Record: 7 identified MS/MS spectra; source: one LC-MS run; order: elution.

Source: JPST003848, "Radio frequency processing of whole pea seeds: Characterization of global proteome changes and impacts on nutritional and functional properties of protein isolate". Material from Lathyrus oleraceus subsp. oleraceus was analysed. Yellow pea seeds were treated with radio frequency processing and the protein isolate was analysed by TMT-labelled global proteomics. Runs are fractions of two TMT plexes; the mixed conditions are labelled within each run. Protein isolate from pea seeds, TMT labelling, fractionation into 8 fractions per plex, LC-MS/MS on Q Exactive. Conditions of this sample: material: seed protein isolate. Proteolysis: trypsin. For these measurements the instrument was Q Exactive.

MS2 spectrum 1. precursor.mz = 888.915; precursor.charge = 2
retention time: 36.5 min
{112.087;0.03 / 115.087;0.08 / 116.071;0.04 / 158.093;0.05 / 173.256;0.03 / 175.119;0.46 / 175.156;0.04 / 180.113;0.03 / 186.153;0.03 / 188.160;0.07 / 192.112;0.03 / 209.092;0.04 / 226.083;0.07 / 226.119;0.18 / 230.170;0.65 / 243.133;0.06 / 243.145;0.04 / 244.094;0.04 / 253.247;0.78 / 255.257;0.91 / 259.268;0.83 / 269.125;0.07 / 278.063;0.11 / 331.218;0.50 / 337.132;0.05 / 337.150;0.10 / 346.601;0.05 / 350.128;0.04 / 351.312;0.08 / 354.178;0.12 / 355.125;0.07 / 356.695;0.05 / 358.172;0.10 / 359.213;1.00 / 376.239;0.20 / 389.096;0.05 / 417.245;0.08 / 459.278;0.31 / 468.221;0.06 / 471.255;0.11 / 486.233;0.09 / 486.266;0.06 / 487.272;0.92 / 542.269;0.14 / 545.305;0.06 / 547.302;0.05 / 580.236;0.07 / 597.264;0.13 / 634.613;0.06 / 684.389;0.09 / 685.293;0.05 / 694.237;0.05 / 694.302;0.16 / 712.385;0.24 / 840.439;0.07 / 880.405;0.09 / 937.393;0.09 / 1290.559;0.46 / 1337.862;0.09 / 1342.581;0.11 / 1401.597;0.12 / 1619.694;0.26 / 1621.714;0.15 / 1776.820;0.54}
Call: [+229.1629]-EQPQQNEC[+45.9877]QLER
Estimated confidence: 0.90
What each peak is:
ion	m/z
immonium R-NH3	112.087
y1-NH3	158.093
y1	175.119
NE-H2O internal	226.083
QP internal	226.119
cleaved tag	230.170
LE internal	243.133
NE internal	244.094
C[+45.9877]Q internal	278.063
a1	331.218
QPQ internal	354.178
b1	359.213
y3	417.245
a2	459.278
PQQN internal	468.221
b2	487.272
y4	545.305
PQQNE internal	597.264
a4	684.389
y5	694.302
b4	712.385
b5	840.439
parent-NH3^2	880.405
y7	937.393
y10	1290.559
b9-H2O	1342.581
y11-NH3	1401.597
parent	1776.820

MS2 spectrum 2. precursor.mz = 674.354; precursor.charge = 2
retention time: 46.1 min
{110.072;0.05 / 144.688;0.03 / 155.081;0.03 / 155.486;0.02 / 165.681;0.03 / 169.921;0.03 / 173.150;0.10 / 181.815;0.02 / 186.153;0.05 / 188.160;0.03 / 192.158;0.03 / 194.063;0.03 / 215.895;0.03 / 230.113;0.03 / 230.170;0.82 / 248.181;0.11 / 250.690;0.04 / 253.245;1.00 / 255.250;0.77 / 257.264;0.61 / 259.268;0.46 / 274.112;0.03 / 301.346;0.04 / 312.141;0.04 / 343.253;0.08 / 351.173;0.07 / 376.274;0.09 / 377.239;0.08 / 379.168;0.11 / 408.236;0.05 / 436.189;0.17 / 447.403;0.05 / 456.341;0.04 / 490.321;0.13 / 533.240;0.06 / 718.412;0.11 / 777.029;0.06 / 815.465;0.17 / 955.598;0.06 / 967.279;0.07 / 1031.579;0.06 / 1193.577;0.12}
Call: [+229.1629]-C[+45.9877]GPPPMNK[+229.1629]
Estimated confidence: 0.90
What each peak is:
ion	m/z
cleaved tag	230.170
a1	351.173
y1	376.274
b1	379.168
y5^2	408.236
b2	436.189
y2	490.321
b3	533.240
y4	718.412
y5	815.465

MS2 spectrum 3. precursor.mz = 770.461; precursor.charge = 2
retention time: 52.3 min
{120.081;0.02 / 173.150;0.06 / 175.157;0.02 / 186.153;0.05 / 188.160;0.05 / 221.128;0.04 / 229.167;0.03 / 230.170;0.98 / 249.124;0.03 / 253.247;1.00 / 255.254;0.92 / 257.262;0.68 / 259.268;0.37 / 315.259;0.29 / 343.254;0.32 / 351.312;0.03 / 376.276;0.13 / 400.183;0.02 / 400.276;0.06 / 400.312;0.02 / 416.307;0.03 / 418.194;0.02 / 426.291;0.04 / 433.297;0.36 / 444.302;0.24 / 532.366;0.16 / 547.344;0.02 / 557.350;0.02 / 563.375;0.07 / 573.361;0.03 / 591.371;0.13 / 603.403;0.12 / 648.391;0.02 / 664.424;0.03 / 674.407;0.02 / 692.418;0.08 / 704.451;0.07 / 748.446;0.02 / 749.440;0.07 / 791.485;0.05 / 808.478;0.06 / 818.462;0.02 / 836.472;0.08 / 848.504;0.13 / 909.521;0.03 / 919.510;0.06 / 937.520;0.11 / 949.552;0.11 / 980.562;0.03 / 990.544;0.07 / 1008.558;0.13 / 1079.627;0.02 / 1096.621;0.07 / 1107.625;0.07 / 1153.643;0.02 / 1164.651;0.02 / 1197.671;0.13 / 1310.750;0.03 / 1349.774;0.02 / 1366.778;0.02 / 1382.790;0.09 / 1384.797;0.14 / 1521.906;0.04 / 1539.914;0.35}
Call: (+229.16)-ITFTGSTAVGK(+229.16)
Estimated confidence: 0.99
Monoisotopic mass: 1538.9074 Da | Matched intensity: 55% | Bond coverage: 10 of 10 | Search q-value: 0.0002 | Protein match: Succinate-semialdehyde dehydrogenase (KIW84_010327, A0A9D4YJN2)
What each peak is:
ion	m/z
immonium F	120.081
cleaved tag	230.170
a1	315.259
b1	343.254
y1	376.276
a2	416.307
b2-H2O	426.291
y2	433.297
b2	444.302
y3	532.366
a3	563.375
b3-H2O	573.361
b3	591.371
y4	603.403
a4	664.424
b4-H2O	674.407
b4	692.418
y5	704.451
b5	749.440
y6	791.485
a6	808.478
b6-H2O	818.462
b6	836.472
y7	848.504
a7	909.521
b7-H2O	919.510
b7	937.520
y8	949.552
a8	980.562
b8-H2O	990.544
b8	1008.558
a9	1079.627
y9	1096.621
b9	1107.625
b10	1164.651
y10	1197.671
parent	1539.914

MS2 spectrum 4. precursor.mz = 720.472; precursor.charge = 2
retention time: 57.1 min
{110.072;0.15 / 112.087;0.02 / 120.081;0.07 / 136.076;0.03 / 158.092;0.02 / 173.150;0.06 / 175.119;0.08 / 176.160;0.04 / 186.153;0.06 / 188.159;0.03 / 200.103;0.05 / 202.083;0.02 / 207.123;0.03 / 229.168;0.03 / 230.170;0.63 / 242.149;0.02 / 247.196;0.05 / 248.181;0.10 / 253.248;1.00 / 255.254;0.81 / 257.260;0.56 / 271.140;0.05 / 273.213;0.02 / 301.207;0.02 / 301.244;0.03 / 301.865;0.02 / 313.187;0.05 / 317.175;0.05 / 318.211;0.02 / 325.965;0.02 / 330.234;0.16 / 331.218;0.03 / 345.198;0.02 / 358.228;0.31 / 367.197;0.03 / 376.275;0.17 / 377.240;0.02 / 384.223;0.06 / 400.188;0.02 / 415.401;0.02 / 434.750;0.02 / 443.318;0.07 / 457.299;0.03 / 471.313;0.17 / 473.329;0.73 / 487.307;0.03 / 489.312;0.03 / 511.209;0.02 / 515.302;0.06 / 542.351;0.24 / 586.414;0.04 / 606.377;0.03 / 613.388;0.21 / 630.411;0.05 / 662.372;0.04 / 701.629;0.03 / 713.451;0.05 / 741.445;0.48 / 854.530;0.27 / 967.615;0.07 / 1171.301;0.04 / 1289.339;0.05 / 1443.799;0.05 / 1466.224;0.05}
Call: (+229.16)-QLAAQLIPK(+229.16)
Estimated confidence: 0.99
Monoisotopic mass: 1438.9277 Da | Matched intensity: 48% | Bond coverage: 8 of 8 | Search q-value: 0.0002 | Protein match: Apoptosis inhibitor 5 (KIW84_073065, A0A9D4VMM3)
What each peak is:
ion	m/z
cleaved tag	230.170
AAQ internal	271.140
AQL internal	313.187
a1	330.234
b1	358.228
y1	376.275
LAAQ internal	384.223
a2	443.318
b2	471.313
y2	473.329
b3	542.351
y3	586.414
b4	613.388
a5	713.451
b5	741.445
b6	854.530
b7	967.615

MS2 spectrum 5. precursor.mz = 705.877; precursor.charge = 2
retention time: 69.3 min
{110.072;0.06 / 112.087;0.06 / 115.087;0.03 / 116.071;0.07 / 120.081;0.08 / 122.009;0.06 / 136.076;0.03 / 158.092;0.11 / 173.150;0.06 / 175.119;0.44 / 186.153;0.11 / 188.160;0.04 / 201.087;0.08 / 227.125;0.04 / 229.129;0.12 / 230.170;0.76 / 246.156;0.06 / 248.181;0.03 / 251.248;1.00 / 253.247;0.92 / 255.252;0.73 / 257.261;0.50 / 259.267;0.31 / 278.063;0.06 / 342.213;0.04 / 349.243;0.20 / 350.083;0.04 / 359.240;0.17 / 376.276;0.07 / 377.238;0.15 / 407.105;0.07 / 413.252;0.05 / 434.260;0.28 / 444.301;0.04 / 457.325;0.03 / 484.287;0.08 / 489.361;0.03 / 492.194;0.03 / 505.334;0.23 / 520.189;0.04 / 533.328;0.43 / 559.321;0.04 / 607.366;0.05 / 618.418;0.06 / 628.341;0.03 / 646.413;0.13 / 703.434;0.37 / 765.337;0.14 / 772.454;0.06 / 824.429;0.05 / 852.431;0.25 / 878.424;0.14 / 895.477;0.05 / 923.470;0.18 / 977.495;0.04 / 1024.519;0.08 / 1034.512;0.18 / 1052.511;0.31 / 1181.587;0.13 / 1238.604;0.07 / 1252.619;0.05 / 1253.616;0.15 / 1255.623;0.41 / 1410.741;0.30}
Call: [+229.1629]-FGVIGC[+45.9877]AEIAR
Estimated confidence: 0.90
Protein match: Gfo/Idh/MocA-like oxidoreductase N-terminal domain-containing protein (KIW84_012615, A0A9D5GWY1)
What each peak is:
ion	m/z
immonium R-NH3	112.087
immonium F	120.081
y1-NH3	158.092
y1	175.119
y2-NH3	229.129
cleaved tag	230.170
y2	246.156
GC[+45.9877]A internal	278.063
y3-NH3	342.213
a1	349.243
C[+45.9877]AE internal	350.083
y3	359.240
b1	377.238
GC[+45.9877]AE internal	407.105
b2	434.260
a3	505.334
b3	533.328
y5	559.321
a4	618.418
b4	646.413
b5	703.434
y7	765.337
b6	852.431
y8	878.424
a7	895.477
b7	923.470
y9	977.495
a8	1024.519
y10	1034.512
b8	1052.511
parent	1410.741

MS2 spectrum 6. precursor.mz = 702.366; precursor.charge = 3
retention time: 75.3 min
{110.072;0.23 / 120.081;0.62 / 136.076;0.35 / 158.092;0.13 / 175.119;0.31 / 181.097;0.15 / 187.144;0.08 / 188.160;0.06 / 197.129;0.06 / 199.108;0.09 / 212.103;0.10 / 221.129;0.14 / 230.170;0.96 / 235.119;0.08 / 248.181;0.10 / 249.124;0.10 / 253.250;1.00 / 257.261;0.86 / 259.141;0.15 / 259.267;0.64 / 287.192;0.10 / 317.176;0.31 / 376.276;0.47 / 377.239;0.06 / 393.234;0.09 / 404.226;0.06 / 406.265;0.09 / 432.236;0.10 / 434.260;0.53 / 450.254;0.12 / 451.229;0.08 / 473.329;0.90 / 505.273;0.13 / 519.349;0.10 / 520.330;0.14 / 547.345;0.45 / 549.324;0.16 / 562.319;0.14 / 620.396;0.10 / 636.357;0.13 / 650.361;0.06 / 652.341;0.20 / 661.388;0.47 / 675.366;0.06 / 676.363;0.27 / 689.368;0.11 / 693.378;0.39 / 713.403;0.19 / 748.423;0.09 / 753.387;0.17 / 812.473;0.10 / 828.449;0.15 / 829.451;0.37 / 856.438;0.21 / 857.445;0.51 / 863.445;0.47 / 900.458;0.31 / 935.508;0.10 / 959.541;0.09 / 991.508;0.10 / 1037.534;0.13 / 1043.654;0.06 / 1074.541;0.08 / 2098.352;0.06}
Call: (+229.16)-GFLNSDQTLFTFTQTR
Estimated confidence: 0.99
Monoisotopic mass: 2104.0792 Da | Matched intensity: 36% | Bond coverage: 13 of 15 | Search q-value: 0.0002 | Protein match: Peroxidase (KIW84_076227, A0A9D4VX63)
What each peak is:
ion	m/z
immonium F	120.081
y1-NH3	158.092
y1	175.119
cleaved tag	230.170
y2-NH3	259.141
b1	287.192
y3	404.226
a2	406.265
b2	434.260
y4	505.273
a3	519.349
b3	547.345
y5	652.341
b4	661.388
b5	748.423
y6	753.387
b6	863.445
y7	900.458
b7	991.508
b8-H2O	1074.541
Probably mixed in: (+229.16)-YGVSGYPTIQWFPK(+229.16) [z=3] - y1 376.276, b2 450.254, y2 473.329, b3 549.324, y3 620.396, b4 636.357, b5 693.378, b6 856.438

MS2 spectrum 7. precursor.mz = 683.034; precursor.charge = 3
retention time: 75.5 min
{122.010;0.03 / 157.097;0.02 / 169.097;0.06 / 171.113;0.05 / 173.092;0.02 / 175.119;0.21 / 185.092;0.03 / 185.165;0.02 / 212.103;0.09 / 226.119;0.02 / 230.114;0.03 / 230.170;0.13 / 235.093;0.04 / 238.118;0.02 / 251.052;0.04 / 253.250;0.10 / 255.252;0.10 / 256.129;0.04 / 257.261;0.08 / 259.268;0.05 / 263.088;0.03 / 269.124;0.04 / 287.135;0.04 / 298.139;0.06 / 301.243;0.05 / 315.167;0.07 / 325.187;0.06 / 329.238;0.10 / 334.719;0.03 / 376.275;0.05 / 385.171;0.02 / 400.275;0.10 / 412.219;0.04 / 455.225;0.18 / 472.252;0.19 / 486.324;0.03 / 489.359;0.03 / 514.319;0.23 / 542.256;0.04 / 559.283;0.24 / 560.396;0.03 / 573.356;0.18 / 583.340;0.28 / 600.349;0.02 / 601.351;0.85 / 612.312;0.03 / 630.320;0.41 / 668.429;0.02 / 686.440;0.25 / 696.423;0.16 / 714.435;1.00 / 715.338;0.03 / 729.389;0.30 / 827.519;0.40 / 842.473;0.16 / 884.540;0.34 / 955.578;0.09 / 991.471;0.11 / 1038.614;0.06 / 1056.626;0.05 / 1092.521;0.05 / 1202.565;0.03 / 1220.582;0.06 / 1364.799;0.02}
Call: [+229.1629]-VANSIIGATC[+45.9877]LVASPAER
Estimated confidence: 0.90
Protein match: Poly [ADP-ribose] polymerase (KIW84_074439, A0A9D4VTX5)
What each peak is:
ion	m/z
SP-CO internal	157.097
PA internal	169.097
IG internal	171.113
AT internal	173.092
y1	175.119
SP internal	185.092
GAT-H2O internal	212.103
GAT internal	230.114
cleaved tag	230.170
C[+45.9877]L-CO internal	235.093
ASP-H2O internal	238.118
TC[+45.9877] internal	251.052
ASP internal	256.129
C[+45.9877]L internal	263.088
y2-NH3	287.135
PAE internal	298.139
a1	301.243
NSI internal	315.167
b1	329.238
SPAE internal	385.171
b2	400.275
y4-NH3	455.225
y4	472.252
a3	486.324
b3	514.319
y5-NH3	542.256
y5	559.283
a4	573.356
b4-H2O	583.340
b4	601.351
y6-H2O	612.312
y6	630.320
a5	686.440
b5-H2O	696.423
b5	714.435
y7	729.389
b6	827.519
y8	842.473
b7	884.540
b8	955.578
y9	991.471
b9-H2O	1038.614
b9	1056.626
y10	1092.521
y12-H2O	1202.565
y12	1220.582